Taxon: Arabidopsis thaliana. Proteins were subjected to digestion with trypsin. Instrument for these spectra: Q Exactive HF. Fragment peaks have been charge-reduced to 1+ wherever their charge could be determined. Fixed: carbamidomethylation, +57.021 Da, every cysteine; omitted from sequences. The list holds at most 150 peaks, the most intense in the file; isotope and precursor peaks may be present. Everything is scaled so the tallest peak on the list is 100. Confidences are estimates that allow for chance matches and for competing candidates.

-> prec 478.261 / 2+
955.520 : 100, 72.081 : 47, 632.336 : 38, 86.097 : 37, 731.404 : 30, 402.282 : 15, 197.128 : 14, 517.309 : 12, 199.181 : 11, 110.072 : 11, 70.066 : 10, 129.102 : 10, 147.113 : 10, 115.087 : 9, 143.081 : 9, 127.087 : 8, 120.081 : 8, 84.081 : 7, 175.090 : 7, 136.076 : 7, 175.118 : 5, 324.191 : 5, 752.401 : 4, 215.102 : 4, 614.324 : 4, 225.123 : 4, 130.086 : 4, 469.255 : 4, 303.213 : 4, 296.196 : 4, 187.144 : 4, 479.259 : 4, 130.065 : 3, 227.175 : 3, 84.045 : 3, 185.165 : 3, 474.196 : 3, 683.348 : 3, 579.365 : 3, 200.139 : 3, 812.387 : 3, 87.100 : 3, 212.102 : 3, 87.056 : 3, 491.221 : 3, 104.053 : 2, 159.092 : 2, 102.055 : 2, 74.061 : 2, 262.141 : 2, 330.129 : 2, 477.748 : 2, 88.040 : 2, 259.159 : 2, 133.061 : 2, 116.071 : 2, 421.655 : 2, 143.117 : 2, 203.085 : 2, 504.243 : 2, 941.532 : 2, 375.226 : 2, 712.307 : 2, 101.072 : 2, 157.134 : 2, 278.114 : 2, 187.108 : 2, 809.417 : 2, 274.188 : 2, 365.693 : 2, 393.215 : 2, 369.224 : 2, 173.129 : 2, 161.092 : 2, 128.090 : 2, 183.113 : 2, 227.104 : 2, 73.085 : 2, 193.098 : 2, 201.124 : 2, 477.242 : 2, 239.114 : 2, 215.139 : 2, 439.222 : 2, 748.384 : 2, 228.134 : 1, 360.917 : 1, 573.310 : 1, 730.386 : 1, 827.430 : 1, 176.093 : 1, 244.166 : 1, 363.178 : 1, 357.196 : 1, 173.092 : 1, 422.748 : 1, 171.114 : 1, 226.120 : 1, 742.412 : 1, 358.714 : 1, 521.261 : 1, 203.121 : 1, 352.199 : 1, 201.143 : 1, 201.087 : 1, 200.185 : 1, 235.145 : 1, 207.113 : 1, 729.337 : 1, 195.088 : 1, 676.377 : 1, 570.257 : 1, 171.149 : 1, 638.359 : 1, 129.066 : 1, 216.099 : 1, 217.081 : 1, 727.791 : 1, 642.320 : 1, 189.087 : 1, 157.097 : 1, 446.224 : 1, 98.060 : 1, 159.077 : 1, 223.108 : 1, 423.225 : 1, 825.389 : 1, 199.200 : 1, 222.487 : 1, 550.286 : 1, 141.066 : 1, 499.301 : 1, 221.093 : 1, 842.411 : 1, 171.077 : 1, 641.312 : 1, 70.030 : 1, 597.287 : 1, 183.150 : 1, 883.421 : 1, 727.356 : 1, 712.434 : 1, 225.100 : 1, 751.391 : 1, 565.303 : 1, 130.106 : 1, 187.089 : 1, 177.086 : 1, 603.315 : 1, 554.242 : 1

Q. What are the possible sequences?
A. (-17.03)-QLVDDVRK, probability 99%

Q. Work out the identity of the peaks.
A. 72.081 -> Imm-V, 73.085 -> Imm-V+i, 84.045 -> a1, 84.081 -> Imm-K-NH3, 86.097 -> Imm-L/I, 87.100 -> Imm-L/I+i, 88.040 -> Imm-D, 101.072 -> Imm-Q, 129.102 -> y1-H2O, 130.086 -> y1-NH3, 130.106 -> y1-H2O+i, 147.113 -> y1, 187.108 -> int VD-CO, 197.128 -> a2, 207.113 -> b2-H2O, 215.102 -> int VD, 225.123 -> b2, 259.159 -> y4²⁺, 296.196 -> a3, 303.213 -> y2, 324.191 -> b3, 330.129 -> int VDD, 357.196 -> y6-H2O²⁺, 402.282 -> y3, 422.748 -> y7²⁺, 439.222 -> b4, 469.255 -> p-H2O²⁺, 499.301 -> y4-H2O, 517.309 -> y4, 554.242 -> b5, 614.324 -> y5-H2O, 632.336 -> y5, 731.404 -> y6, 809.417 -> b7, 955.520 -> p

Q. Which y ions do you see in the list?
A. y1, y2, y3, y4, y5, y6 and y7.